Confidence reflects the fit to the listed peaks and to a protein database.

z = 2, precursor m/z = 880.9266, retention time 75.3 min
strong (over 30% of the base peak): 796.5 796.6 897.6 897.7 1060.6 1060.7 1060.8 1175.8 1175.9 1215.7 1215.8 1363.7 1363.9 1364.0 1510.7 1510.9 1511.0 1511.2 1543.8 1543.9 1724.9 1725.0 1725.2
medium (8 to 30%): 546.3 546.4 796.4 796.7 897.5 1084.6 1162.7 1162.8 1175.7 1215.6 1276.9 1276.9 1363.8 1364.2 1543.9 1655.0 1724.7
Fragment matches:
  546.3 y5+
  796.5 y7+
  897.6 y8+
  1060.7 y9+
  1175.8 y10+
  1276.9 y11+
  1363.9 y12+
  1511.0 y13+
  1215.7 b10+
  1543.9 b13+
  1084.6 b9-H2O+
Potential peptides:
1. SYFSTDYTHLSQIAK, 0.99
Chemical formula: C80H117N19O26; Monoisotopic mass: 1759.8417 Da; Mass error: -1.7 ppm; Share of listed intensity explained: 31%; Backbone bonds with an ion: 9 of 14; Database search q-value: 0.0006; Protein match: Metallo-beta-lactamase superfamily protein (TS59_0332, A0AAE2EJF7); Specificity: one end was not made by the enzyme; Residues the ladder does not order: S1-Y2, H9-L10, S11-I13, A14-K15

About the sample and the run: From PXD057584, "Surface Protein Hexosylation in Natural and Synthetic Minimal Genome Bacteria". Species listed for the study: Mycoplasmoides genitalium G37 and Mycoplasma mycoides subsp. capri str. GM12. Conditions of this sample: strain: JCVI-Syn3A; material: membrane-enriched cell fraction; genotype: synthetic minimal genome; medium: SP4 medium with 3 mg/mL maltose; time: stationary phase; extract: trypsin/Lys-C digest, C18 cleanup. Digestion of the proteins employed trypsin. Instrument used: LTQ Orbitrap Velos Pro. The fragment scans are low resolution (about ±0.5 m/z).